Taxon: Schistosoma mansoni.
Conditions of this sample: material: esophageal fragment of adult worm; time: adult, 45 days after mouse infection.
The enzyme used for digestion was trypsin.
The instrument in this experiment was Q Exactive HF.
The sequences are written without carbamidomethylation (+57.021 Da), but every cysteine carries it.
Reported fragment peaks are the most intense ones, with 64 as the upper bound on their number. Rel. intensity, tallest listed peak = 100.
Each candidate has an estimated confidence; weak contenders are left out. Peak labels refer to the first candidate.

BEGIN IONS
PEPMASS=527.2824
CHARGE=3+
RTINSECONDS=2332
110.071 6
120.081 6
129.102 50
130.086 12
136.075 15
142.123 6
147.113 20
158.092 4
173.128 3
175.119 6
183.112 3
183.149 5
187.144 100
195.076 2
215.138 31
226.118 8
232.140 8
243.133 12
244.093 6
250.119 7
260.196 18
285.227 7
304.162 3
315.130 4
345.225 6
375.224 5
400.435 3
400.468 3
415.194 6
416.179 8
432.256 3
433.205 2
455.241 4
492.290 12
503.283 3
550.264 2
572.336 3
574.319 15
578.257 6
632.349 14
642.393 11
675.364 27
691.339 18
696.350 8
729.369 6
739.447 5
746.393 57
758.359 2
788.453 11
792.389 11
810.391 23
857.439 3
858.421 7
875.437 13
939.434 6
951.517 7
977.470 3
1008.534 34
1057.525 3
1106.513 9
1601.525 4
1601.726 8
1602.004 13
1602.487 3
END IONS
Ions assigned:
147.113  y1
260.196  y2
375.224  y3
503.283  y4
574.319  y5
675.364  y6
788.453  y7
951.517  y8
1008.534  y9
215.138  b2
792.389  b8
129.102  y1-18
130.086  y1-17
187.144  a2
244.093  QD internal
315.130  AQD internal
416.179  TAQD internal
136.075  immonium Y
Best candidate: TLGGDKGYITAQDIK
Estimated probability: 99%
PTMs: none | Molecular formula: C69H114N18O24 | Theoretical neutral mass: 1578.8253 Da | Mass error: +0.0 ppm | Cleavages seen: 10 of 14 | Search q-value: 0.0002 | Species: Schistosoma mansoni | Observed mass: 1578.825 Da
Further peaks fit a co-eluting peptide: LENGM[Oxidation]FLGR (2+, m/z 526.76): y1 175.119, y2 232.140, b2 243.133, y3 345.225, y4 492.290, y6 696.350, y7 810.391, y8 939.434